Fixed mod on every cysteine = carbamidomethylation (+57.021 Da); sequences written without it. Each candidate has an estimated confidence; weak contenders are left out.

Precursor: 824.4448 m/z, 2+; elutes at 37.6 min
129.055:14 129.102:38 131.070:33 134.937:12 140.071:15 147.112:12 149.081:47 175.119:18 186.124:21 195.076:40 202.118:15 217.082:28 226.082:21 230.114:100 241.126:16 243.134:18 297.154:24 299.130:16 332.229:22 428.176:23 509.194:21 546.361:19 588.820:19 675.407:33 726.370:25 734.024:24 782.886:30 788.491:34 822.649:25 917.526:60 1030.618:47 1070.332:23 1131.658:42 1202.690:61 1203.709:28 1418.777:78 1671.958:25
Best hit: TQSEATLEIETLGKK
ID confidence: 0.99
Calculated mass: 1646.8727 Da
Error: +1.4 ppm
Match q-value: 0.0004
Observed mass: 1646.875 Da
Marked peaks:
b2	230.11
y13	1418.78
y11	1202.69
y8	917.53
y9	1030.62
y10	1131.66
y1-H2O	129.10
y7	788.49
y6	675.41
int SE	217.08
b4-H2O	428.18
y3	332.23
int GK	186.12
y5	546.36
int LE	243.13
b3-H2O	299.13
a2	202.12
y1	147.11

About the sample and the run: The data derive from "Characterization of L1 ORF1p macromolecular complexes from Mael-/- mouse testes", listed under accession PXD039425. This sample is of Mus musculus origin. The sample: strain: C57BL/6; material: testis extract; genotype: Mael knockout; time: 3 months of age; treatment: anti-ORF1p immunoprecipitation; extract: 300 mM KCl wash; rnase treatment: none. enzyme=trypsin. For these measurements the instrument was Q Exactive and fragmentation was done by HCD.